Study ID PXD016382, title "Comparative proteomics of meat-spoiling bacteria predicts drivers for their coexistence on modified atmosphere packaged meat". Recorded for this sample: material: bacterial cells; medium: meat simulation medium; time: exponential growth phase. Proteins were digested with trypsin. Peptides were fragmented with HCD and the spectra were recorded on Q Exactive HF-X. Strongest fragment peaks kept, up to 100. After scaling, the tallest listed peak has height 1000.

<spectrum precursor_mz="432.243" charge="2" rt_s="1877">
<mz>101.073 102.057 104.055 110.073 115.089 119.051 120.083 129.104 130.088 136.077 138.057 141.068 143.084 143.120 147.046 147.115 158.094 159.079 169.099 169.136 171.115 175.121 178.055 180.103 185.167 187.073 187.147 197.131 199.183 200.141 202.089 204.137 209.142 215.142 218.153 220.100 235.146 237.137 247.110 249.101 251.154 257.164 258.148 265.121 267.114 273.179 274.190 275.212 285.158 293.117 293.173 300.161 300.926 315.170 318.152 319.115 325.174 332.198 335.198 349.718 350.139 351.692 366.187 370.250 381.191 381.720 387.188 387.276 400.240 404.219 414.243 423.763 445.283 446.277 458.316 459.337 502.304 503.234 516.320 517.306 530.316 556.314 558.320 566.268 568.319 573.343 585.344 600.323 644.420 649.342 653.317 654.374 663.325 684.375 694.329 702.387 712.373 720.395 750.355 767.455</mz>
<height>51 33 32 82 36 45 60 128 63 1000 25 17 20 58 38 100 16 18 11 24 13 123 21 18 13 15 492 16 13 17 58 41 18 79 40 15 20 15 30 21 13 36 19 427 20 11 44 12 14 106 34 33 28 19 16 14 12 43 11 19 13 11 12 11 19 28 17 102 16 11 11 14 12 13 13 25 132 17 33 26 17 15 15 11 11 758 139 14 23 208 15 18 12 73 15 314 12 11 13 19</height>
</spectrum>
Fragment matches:
| m/z | ion |
|---|---|
| 104.06 | immonium M |
| 129.10 | y1-H2O |
| 130.09 | y1-NH3 |
| 147.12 | y1 |
| 187.15 | a2 |
| 197.13 | b2-H2O |
| 200.14 | y2-H2O |
| 215.14 | b2 |
| 218.15 | y2 |
| 285.16 | internal GLN |
| 293.17 | y6-CH4SO^2+ |
| 315.17 | y3-NH3 |
| 318.15 | internal LM(ox)G |
| 325.17 | y6^2+ |
| 332.20 | y3 |
| 349.72 | y7-CH4SO^2+ |
| 381.72 | y7^2+ |
| 400.24 | precursor-CH4SO^2+ |
| 445.28 | y4 |
| 502.30 | y5 |
| 585.34 | y6-CH4SO |
| 649.34 | y6 |
Peptide call: TLM(ox)GLNAK
Confidence: near certain, 99%
Formula: C36H66N10O12S; Calculated monoisotopic mass: 862.4582 Da; Matched intensity: 27%; Bonds covered: 7 of 7; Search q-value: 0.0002; Observed mass: 862.471 Da; Stretches of unproven order: none
Probable co-eluting peptide: YEGEIVR [z=2] - y1 175.12, y2 274.19, b2 293.12, b3 350.14, y3 387.28, y4 516.32, y5 573.34, y6 702.39